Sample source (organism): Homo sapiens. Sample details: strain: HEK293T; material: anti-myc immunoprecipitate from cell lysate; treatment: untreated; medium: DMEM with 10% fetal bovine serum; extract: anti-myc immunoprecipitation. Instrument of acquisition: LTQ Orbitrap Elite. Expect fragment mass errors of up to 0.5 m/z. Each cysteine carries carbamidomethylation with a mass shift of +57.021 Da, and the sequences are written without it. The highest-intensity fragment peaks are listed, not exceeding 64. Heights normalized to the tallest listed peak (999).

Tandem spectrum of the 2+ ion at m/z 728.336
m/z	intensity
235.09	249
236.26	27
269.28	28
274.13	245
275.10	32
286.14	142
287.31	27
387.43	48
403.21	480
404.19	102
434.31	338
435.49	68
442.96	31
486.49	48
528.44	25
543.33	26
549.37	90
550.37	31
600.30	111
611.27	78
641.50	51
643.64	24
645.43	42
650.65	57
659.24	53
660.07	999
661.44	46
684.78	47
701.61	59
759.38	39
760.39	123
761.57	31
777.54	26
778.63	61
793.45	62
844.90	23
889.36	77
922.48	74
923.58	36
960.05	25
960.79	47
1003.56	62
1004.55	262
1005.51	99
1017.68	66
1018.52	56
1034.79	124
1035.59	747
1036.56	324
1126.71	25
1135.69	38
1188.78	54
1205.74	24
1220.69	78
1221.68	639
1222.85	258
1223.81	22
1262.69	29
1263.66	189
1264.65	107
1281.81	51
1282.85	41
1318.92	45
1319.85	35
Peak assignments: 434.31: y3 +MKR; 549.37: y4 +D; 793.45: y6 +DE; 922.48: y7 +Q(deam); 1035.59: y8 +L; 1221.68: y9 +W; 660.07: y10^2+ +P; 235.09: b2 +HP; 661.44: y5-NH3; 403.21: b3-H2O; 645.43: b5-H2O; 760.39: b6-H2O; 889.36: b7-H2O; 1004.55: b8-H2O; 1263.66: b10-H2O; 404.19: b3-H2O isotope; 435.49: y3 isotope; 550.37: y4 isotope; 761.57: b6-H2O isotope; 923.58: y7 isotope; 1036.56: y8 isotope; 1222.85: y9 isotope
Shortlist: {"HPWLQ(deam)DEDMKR": "very strong"}
PTMs: deamidation on Q5
Molecular formula: C63H94N18O20S
Calculated mass: 1454.6612 Da
Backbone bonds with an ion: 7 of 10
Source protein: Serine/threonine-protein kinase Chk2 (CHEK2, O96017)
Protein positions: 483-493